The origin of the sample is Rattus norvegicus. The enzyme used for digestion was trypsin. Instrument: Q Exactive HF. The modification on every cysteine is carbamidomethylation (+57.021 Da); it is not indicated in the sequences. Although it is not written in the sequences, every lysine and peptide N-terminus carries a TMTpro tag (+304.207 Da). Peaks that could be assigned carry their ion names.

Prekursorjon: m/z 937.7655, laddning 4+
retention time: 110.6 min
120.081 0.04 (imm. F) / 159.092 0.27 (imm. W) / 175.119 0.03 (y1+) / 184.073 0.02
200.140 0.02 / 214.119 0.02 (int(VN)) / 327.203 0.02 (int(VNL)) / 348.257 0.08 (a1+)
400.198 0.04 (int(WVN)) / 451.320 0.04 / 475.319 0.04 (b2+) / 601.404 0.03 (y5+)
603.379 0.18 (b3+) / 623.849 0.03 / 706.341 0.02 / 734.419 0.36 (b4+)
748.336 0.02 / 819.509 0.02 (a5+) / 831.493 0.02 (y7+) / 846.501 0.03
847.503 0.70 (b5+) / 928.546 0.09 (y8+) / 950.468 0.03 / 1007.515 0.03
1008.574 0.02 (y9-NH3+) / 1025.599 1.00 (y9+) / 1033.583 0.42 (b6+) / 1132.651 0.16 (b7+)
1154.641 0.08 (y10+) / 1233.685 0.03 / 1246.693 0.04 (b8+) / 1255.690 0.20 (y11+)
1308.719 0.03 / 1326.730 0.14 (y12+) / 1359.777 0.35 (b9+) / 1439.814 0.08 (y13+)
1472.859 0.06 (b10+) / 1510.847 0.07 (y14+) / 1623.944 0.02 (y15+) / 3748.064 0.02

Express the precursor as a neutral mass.
Mass (neutral) 3747.033 Da, computed as (m/z − 1.00728) × 4.

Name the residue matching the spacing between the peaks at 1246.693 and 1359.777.
Observed difference: 113.084. Matching residue: leucine or isoleucine (L/I). Residue mass: 113.084.

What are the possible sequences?
AVQMLWVNLIMDTFASLALATEPPTESLLLR
Chance of being right: 99%

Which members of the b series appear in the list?
b2, b3, b4, b5, b6, b7, b8, b9 and b10.

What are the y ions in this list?
y1, y5, y7, y8, y9, y10, y11, y12, y13, y14 and y15.